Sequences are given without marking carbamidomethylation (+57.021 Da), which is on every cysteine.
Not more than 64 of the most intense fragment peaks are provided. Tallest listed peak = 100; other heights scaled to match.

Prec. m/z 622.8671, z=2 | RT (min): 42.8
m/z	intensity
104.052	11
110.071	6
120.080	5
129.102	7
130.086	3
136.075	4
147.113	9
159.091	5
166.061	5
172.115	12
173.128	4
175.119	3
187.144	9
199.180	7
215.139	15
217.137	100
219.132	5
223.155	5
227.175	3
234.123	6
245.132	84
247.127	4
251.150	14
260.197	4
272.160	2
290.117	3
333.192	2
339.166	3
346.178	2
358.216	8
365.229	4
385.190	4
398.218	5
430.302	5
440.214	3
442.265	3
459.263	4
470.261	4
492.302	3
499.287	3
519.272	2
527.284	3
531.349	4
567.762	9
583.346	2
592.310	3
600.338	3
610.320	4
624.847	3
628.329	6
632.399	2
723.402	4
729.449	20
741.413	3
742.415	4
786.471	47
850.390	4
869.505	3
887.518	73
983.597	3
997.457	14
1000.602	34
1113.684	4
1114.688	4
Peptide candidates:
1. MLITGPTTGILK (0.99)
Modified residues: none
Share of listed intensity explained: 73%
Cleavages seen: 10 of 11
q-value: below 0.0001
Measured neutral mass: 1243.720 Da
Fragment matches:
147.113,y1
260.197,y2
430.302,y4
531.349,y5
632.399,y6
729.449,y7
365.229,y7^2+
786.471,y8
887.518,y9
1000.602,y10
1113.684,y11
245.132,b2
358.216,b3
459.263,b4
129.102,y1-18
130.086,y1-17
869.505,y9-18
217.137,a2
187.144,internal IT-28
199.180,internal LI-28
215.139,internal IT
227.175,internal LI
272.160,internal ITG
470.261,internal PTTGI
583.346,internal PTTGIL
104.052,immonium M
1114.688,y11 13C

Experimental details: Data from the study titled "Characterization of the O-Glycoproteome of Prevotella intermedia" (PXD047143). Sample: Prevotella intermedia ATCC 25611 = DSM 20706. Experimental condition: strain: ATCC 25611. The proteins were cleaved with trypsin. Acquisition was done on Orbitrap Fusion Lumos.